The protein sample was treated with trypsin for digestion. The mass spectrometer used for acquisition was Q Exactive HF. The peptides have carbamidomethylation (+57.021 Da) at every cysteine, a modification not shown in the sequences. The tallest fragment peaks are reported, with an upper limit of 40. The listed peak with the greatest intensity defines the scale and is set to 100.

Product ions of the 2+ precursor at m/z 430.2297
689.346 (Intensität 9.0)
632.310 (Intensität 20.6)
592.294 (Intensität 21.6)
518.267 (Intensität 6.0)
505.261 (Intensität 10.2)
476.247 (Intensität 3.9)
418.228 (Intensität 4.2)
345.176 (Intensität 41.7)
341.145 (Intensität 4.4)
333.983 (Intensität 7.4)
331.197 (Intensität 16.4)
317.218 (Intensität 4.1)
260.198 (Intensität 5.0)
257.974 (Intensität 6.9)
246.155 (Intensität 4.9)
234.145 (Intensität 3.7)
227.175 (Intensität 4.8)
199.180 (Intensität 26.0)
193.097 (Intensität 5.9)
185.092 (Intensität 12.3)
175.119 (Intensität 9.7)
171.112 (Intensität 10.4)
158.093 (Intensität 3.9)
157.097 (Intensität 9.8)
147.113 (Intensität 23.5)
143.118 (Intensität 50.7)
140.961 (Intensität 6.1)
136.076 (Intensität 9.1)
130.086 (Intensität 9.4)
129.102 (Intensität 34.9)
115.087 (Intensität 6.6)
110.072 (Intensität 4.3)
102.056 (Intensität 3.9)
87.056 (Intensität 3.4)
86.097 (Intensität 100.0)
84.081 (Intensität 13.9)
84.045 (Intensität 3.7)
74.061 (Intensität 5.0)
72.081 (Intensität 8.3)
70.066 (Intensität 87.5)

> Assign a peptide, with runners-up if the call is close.
GLPSSSPSK (prob. 0.99)

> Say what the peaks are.
ion	m/z
y1	147.113
y2	234.145
y3	331.197
y4	418.228
y5	505.261
y6	592.294
y7	689.346
y7^2	345.176
b2	171.112
y1-H2O	129.102
y1-NH3	130.086
a2	143.118
internal-PS-CO	157.097
internal-PS	185.092
immonium P	70.066
immonium K-NH3	84.081
immonium L/I	86.097

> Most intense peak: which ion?
m/z 86.097 = immonium L/I; the immonium ion of leucine or isoleucine.